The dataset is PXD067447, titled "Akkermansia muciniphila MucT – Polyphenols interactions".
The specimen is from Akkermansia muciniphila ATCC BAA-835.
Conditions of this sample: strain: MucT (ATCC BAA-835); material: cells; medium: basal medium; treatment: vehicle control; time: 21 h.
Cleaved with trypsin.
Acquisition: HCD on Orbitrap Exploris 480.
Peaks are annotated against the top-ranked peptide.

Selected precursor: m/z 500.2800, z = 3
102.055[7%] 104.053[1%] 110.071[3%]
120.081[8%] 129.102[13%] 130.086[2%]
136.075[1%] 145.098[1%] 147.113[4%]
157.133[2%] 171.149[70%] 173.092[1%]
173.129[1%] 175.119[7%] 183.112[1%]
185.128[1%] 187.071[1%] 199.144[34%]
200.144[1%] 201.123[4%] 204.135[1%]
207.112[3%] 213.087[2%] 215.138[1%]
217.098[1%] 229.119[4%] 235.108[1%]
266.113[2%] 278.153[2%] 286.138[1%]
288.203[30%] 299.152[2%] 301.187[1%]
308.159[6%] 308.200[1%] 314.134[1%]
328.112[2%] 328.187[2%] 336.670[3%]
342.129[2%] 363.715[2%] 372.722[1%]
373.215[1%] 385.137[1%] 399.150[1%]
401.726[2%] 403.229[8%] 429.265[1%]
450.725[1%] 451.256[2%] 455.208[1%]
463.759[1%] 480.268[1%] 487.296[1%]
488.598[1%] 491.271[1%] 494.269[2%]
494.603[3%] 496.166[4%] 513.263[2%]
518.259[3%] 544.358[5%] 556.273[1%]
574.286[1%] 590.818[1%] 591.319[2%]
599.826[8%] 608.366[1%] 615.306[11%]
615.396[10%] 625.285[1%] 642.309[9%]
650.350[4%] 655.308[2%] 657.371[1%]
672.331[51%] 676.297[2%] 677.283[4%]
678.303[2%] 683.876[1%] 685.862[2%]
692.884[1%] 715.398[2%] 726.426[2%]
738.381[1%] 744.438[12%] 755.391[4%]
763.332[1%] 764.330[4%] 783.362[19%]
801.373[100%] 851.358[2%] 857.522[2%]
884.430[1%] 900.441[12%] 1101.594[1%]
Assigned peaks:
| m/z | ion |
|---|---|
| 102.06 | immonium E |
| 129.10 | y1-H2O |
| 130.09 | y1-NH3 |
| 147.11 | y1 |
| 183.11 | b2-NH3 |
| 204.14 | y2 |
| 301.19 | b3 |
| 308.20 | y6++ |
| 363.72 | y7-H2O++ |
| 372.72 | y7++ |
| 429.27 | y8++ |
| 494.60 | prec-NH3+++ |
| 513.26 | b5 |
| 544.36 | y5 |
| 590.82 | y11-H2O++ |
| 591.32 | y11-NH3++ |
| 599.83 | y11++ |
| 615.40 | y6 |
| 625.29 | b6-NH3 |
| 642.31 | b6 |
| 650.35 | y12++ |
| 685.86 | y13++ |
| 726.43 | y7-H2O |
| 744.44 | y7 |
| 755.39 | b7 |
| 857.52 | y8 |
| 884.43 | b8 |
| 1101.59 | y10 |
Leading candidate: KATPDELEAARIGK
How sure: confident
PTMs: none
Formula: C64H111N19O22
Theoretical neutral mass: 1497.8151 Da
Precursor error: +2.0 ppm
Matched intensity: 19%
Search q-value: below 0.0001
From protein: Uncharacterized protein (Amuc_1473, B2UL22)
Taxon: Akkermansia muciniphila
Observed mass: 1497.818 Da
Residues the ladder does not order: A10-I12
Apparently also in the isolation window: VVEGPDDIR (2+), giving y1 175.12, b2 199.14, y2 288.20, b3 328.19, y3 403.23, y4 518.26, y6 672.33, y7 801.37, y8 900.44